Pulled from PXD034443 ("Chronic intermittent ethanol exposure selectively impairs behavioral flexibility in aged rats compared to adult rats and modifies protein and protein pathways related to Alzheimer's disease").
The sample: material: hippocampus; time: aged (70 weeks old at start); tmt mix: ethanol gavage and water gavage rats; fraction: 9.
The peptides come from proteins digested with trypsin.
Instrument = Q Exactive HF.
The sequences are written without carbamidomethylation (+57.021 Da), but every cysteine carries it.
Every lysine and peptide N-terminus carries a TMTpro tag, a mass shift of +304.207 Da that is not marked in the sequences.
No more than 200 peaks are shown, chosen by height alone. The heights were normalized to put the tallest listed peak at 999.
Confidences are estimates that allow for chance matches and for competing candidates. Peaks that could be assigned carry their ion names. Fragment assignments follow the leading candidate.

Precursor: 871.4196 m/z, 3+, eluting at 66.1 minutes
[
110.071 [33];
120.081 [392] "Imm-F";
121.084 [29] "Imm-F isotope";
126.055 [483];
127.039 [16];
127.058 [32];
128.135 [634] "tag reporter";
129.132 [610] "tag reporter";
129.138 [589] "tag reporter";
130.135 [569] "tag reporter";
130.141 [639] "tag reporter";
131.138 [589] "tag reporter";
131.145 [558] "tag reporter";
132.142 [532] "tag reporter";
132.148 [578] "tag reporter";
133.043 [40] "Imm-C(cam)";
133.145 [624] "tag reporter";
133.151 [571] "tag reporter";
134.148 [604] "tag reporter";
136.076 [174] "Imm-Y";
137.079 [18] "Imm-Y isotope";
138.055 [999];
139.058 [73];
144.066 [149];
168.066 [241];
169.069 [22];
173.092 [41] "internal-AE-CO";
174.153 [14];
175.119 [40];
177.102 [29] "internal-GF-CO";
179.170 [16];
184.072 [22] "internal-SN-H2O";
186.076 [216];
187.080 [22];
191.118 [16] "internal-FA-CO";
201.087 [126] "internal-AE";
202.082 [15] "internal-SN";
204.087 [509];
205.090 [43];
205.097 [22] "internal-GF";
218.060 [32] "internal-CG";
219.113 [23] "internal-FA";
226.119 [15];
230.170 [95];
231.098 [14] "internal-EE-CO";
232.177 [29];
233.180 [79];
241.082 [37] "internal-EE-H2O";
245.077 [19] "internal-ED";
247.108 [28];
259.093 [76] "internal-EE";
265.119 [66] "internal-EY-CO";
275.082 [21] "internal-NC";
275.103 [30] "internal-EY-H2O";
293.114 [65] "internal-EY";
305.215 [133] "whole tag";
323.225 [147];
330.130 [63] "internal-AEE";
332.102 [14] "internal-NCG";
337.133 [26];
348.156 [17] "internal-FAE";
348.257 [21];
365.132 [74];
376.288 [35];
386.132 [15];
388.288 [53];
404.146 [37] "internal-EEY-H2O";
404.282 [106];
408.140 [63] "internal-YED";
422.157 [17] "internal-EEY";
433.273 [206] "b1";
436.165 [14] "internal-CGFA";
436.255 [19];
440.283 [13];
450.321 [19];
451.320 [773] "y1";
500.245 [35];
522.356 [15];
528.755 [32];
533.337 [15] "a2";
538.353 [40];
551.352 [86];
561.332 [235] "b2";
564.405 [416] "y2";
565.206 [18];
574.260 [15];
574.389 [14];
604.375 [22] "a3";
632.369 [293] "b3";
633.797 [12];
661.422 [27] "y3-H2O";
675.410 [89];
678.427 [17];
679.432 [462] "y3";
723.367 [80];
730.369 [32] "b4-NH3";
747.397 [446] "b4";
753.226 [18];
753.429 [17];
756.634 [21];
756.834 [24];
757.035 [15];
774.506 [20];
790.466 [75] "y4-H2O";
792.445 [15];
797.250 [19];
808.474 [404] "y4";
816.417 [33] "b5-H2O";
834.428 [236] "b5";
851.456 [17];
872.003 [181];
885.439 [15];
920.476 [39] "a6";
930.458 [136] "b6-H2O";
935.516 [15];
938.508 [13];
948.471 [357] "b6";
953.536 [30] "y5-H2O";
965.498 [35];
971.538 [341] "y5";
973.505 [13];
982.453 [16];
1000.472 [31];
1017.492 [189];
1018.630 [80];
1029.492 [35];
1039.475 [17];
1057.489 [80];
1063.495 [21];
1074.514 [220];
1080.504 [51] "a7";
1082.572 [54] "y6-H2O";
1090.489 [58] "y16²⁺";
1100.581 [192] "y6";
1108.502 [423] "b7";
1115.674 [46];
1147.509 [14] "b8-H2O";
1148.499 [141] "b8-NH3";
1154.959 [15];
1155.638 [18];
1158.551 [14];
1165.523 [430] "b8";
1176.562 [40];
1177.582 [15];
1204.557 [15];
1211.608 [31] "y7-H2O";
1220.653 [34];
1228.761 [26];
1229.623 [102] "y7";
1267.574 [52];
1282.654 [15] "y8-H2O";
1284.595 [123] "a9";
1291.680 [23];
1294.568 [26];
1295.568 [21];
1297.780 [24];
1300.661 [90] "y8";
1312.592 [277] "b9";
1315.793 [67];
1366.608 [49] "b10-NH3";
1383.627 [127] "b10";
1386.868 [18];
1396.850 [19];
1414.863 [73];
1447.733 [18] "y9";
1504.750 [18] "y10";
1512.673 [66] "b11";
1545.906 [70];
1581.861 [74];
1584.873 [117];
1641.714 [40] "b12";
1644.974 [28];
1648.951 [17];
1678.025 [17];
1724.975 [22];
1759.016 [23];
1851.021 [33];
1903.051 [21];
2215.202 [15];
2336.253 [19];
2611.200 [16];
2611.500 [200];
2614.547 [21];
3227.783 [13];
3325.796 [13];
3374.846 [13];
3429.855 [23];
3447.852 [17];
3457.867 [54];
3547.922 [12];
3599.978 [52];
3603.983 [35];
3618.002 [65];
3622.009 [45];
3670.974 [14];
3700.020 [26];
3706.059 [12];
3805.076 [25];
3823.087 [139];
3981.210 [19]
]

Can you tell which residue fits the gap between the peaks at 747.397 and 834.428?
The observed gap, 87.031, agrees with the residue mass of serine (S), 87.032.

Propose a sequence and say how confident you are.
QQADSNCGFAEEYEDLK
Probability correct: 99%

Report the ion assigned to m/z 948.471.
The peak at m/z 948.471 is the ion b6, which here means the first 6 residues (QQADSN), charge 1+.

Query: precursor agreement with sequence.
Since the calculated m/z is 871.4192, the error works out to +0.5 ppm.